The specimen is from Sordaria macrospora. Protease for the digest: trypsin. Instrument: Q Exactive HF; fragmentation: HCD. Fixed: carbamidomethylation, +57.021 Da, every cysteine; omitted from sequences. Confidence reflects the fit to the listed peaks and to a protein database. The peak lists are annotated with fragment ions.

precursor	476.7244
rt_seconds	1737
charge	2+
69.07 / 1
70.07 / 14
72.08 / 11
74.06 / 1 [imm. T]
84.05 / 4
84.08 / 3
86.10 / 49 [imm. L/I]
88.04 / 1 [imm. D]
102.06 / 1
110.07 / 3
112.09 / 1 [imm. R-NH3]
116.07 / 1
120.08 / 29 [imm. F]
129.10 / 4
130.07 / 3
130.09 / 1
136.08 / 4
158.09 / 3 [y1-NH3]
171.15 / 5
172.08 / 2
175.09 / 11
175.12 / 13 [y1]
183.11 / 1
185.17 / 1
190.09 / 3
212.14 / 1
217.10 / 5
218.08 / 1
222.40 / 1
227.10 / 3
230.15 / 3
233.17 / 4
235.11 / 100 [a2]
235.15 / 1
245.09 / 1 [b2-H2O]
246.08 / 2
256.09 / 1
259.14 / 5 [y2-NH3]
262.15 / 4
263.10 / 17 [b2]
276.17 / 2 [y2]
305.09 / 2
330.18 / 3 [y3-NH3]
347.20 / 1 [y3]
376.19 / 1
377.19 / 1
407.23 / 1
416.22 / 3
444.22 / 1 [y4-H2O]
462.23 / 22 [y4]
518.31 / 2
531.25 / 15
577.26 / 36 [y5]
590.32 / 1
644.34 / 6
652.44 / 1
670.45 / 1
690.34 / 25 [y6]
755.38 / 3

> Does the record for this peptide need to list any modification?
No modification to report.

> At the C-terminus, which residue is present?
Arginine, symbol R.

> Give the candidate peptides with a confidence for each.
  FDIDDATR 0.99